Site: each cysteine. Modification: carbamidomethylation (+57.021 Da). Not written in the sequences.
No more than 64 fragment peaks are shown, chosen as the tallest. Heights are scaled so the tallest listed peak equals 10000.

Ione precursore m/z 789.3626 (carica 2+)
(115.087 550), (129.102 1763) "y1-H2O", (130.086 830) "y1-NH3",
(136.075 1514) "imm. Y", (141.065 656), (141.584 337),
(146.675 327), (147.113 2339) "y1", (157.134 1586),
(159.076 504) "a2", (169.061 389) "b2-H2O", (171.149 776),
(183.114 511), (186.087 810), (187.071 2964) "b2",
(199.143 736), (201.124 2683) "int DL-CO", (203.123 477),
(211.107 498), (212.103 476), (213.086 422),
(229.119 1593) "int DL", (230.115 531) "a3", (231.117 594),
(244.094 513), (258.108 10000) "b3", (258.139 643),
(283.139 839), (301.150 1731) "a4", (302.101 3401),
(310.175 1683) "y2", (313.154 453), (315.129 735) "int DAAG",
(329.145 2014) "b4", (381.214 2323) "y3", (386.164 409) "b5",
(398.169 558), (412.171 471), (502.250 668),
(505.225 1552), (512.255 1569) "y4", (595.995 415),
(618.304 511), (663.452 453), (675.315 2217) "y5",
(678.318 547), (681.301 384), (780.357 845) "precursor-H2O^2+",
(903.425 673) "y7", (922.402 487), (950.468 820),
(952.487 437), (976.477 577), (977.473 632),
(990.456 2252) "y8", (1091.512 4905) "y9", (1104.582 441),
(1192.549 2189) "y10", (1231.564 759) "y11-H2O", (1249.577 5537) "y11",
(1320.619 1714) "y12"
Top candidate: ADAAGTTSDLYMAYK
Posterior probability: 0.99
PTMs: none
Elemental formula: C68H104N16O25S
Error: +1.7 ppm
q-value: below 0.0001
Precursor neutral mass: 1576.711 Da

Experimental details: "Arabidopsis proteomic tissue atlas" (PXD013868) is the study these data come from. Derived from Arabidopsis thaliana. Proteins were digested with trypsin. Spectra were acquired by HCD fragmentation; the instrument was Q Exactive HF.